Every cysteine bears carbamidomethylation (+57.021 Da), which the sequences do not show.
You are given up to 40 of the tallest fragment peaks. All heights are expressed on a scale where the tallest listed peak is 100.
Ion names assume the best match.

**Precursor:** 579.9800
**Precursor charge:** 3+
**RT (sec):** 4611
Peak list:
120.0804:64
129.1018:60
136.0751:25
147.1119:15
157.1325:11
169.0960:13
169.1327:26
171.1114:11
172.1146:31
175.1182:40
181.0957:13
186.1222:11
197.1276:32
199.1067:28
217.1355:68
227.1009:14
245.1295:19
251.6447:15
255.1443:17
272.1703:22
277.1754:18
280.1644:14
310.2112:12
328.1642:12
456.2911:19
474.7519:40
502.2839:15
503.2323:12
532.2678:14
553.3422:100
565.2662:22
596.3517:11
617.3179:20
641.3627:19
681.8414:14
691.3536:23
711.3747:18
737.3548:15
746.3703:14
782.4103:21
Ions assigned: 147.1119 [y_1 +K], 596.3517 [y_6], 711.3747 [y_7 +D], 782.4103 [y_8 +A], 245.1295 [b_2 +FP], 641.3627 [b_6], 129.1018 [y_1-H2O], 328.1642 [b_3-H2O], 217.1355 [a_2], 310.2112 [internal PVI], 120.0804 [Imm-F]
Rank 1: FPTVPVIAMADAAHVAK
Est. probability: 90%
Molecular formula: C80H128N20O21S
Calculated monoisotopic mass: 1736.9284 Da
Precursor mass error: -5.9 ppm
Intensity explained: 33%
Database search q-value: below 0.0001
Source protein: Response regulatory domain-containing protein (NITMOv2_4041, A0A0K2GHK2)
Protein's organism: Nitrospira moscoviensis
Precursor neutral mass: 1736.918 Da

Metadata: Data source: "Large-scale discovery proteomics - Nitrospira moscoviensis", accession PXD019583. Material from Nitrospira moscoviensis was analysed. The enzyme used for digestion was trypsin. MS/MS acquired on Q Exactive.